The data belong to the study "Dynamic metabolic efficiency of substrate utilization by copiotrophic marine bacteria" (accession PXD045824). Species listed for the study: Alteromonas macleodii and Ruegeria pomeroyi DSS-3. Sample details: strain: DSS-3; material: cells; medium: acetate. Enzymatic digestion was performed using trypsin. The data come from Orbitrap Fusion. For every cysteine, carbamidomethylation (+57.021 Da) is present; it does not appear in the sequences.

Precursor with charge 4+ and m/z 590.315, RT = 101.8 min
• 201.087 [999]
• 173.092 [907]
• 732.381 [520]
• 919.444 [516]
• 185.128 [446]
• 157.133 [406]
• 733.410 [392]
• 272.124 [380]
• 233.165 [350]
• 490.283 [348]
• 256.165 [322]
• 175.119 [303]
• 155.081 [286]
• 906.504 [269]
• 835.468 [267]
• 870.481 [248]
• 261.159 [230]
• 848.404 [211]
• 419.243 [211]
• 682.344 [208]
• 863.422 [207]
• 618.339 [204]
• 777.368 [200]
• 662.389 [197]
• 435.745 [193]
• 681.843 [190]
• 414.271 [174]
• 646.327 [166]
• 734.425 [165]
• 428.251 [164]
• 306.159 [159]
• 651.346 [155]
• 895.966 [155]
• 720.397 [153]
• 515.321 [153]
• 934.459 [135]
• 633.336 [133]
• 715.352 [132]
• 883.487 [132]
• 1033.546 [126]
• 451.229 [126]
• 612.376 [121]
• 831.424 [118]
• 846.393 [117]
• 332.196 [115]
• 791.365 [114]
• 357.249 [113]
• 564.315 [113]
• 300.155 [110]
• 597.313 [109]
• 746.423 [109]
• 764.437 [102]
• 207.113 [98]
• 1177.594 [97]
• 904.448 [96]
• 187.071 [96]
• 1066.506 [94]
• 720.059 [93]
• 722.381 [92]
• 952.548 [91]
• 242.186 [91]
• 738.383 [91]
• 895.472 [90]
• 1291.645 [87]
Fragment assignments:
173.092 a2
201.087 b2
242.186 y2-18
256.165 internal ALA
272.124 b3
300.155 internal DAL
357.249 y3
414.271 y4
428.251 internal ALKD
435.745 y8^2
490.283 b10-17^2
515.321 y5
597.313 y17^3
646.327 y12^2
662.389 y6
681.843 y13^2
682.344 y13^2 isotope
720.059 y21^3
720.397 y21^3 isotope
738.383 y14^2
831.424 y16^2
870.481 y8
883.487 b9
895.472 y17^2
895.966 y17^2 isotope
1033.546 y9
1177.594 y11
1291.645 y12
Proposed sequence: AEALALKDALANGSYHAFTGPLK
ID confidence: 0.99
Modifications: none
Molecular formula: C107H168N28O32
Calculated monoisotopic mass: 2357.2379 Da
Matched intensity: 46%
Cleavages seen: 14 of 22
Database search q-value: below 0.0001
From protein: Bmp family protein (SPO0648, Q5LVQ2)
Neutral mass: 2357.231 Da